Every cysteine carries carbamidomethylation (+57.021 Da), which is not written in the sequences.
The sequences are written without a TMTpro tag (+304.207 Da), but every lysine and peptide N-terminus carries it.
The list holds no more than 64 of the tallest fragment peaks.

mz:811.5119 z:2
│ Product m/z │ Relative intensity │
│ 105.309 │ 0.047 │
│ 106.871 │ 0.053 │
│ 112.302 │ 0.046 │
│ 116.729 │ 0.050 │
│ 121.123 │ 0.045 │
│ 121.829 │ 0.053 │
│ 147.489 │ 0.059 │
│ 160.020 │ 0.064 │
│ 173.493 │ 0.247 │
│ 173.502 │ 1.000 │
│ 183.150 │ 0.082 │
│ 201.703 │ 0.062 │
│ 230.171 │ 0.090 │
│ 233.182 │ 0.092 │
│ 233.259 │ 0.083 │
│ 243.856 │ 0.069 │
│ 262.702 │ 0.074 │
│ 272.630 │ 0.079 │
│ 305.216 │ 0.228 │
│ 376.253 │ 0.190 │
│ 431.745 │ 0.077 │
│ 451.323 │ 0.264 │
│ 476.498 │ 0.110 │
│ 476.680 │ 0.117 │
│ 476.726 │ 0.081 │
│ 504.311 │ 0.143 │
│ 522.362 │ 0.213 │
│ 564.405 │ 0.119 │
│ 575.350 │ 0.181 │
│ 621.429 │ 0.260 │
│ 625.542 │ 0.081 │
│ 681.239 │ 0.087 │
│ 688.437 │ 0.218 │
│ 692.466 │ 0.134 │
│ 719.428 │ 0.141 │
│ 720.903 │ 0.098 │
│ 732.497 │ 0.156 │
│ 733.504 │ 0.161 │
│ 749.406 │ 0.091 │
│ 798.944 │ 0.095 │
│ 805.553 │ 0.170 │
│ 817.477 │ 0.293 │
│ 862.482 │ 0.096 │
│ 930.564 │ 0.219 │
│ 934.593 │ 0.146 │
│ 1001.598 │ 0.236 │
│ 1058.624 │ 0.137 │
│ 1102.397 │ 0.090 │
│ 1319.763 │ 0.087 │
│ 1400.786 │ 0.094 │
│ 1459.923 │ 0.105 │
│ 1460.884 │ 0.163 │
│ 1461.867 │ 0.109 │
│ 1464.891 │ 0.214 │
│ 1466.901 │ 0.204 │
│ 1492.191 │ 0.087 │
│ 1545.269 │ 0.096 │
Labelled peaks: 451.323 = y1, 564.405 = y2, 621.429 = y3, 692.466 = y4, 805.553 = y5, 934.593 = y6, 376.253 = b1, 504.311 = b2, 575.350 = b3, 688.437 = b4, 817.477 = b5, 930.564 = b6, 1001.598 = b7, 1058.624 = b8, 305.216 = tag ion
Putative IDs:
* AQALELAGLK, 99%
Modified residues: only the fixed ones
Molecular formula: C61[13C]14H130N14[15N]4O20
Intensity explained: 36%
Backbone bonds with an ion: 9 of 9
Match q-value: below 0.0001
From protein: Proliferation marker protein Ki-67 (Mki67, E9PVX6)
Location: 2734-2743
Protein's organism: Mus musculus
Observed mass: 1621.009 Da

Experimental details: Organism: Mus musculus. Proteins were proteolysed with trypsin. The instrument in this experiment was Orbitrap Fusion; ions were fragmented by HCD.